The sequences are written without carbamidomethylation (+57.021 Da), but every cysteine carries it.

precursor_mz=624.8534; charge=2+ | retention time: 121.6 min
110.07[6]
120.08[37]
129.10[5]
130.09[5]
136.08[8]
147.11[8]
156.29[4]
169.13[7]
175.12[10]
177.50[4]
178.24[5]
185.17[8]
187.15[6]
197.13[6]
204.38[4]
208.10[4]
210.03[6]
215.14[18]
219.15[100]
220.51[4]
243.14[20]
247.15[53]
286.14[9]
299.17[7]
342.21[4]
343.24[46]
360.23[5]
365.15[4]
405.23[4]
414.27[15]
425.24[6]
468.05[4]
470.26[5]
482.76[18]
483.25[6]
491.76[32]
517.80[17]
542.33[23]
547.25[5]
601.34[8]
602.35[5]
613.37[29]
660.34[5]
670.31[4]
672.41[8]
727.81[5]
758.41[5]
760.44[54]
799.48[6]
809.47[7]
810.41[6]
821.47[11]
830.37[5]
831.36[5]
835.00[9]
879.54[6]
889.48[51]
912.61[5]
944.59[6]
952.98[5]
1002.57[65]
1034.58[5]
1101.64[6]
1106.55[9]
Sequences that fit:
- FVIEFAGAAPVK (99%)
PTMs: none | Formula: C61H93N13O15 | Matched intensity: 64% | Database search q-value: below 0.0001 | Species: Caenorhabditis elegans | Neutral mass: 1247.692 Da | Order taken from the database: G7-A8, P10-V11
Fragment matches: 120.08 (Imm-F); 129.10 (y1-H2O); 130.09 (y1-NH3); 147.11 (y1); 169.13 (internal-PV-CO); 197.13 (internal-PV); 215.14 (internal-IE-CO); 219.15 (a2); 243.14 (internal-IE); 247.15 (b2); 343.24 (y3); 360.23 (b3); 414.27 (y4); 542.33 (y6); 613.37 (y7); 760.44 (y8); 889.48 (y9); 1002.57 (y10); 1101.64 (y11)

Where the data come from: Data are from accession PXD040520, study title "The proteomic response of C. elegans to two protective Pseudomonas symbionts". The biological source of the sample is Caenorhabditis elegans. Recorded for this sample: material: whole body; genotype: wild type; treatment: Pseudomonas lurida MYb11; time: 12 h post L4 (young adult); medium: peptone-free medium plates. Protease: trypsin. Tandem mass spectra were obtained on Orbitrap Fusion Lumos by means of HCD fragmentation.